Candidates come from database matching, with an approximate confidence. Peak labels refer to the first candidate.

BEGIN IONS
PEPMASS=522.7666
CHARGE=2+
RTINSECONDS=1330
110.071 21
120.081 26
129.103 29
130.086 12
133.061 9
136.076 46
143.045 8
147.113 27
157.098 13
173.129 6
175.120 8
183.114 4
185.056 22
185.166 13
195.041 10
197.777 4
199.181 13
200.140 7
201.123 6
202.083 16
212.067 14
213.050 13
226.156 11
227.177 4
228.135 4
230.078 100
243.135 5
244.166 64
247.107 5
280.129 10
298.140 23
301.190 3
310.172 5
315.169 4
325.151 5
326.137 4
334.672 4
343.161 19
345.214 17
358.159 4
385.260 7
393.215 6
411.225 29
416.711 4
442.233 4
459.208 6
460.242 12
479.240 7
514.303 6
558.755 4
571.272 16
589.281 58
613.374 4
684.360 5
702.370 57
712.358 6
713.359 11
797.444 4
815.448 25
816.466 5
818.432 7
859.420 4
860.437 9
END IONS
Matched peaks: 147.11 [y1 +K]; 244.17 [y2 +P]; 345.21 [y3 +T]; 460.24 [y4 +D]; 589.28 [y5 +E]; 702.37 [y6 +I]; 815.45 [y7 +L]; 230.08 [b2 +DN]; 343.16 [b3 +L]; 129.10 [y1-H2O]; 130.09 [y1-NH3]; 226.16 [y2-H2O]; 442.23 [y4-H2O]; 571.27 [y5-H2O]; 684.36 [y6-H2O]; 797.44 [y7-H2O]; 212.07 [b2-H2O]; 213.05 [b2-NH3]; 325.15 [b3-H2O]; 326.14 [b3-NH3]; 202.08 [a2]; 315.17 [a3]; 199.18 [int(LI-CO)]; 200.14 [int(NL-CO)]; 227.18 [int(LI)]; 228.14 [int(NL)]; 243.14 [int(IE)]; 358.16 [int(IED)]; 459.21 [int(IEDT)]
Candidate: DNLIEDTPK
Estimated confidence: 99%
PTMs: none | Formula: C44H73N11O18 | Monoisotopic mass: 1043.5135 Da | Error: +4.9 ppm | Backbone bonds with an ion: 7 of 8 | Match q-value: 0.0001 | Observed mass: 1043.519 Da | Residues whose order the peaks leave open: D1-N2

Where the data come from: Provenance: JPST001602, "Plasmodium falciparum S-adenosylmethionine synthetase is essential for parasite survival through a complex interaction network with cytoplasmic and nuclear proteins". Sample details: organism: Plasmodium falciparum; strain: NF54; extract: streptavidin pull-down of biotinylated proteins; method: nanoLC-MS/MS Orbitrap Exploris 480 DDA positive mode. Digestion of the proteins employed trypsin. Spectra were acquired by HCD fragmentation.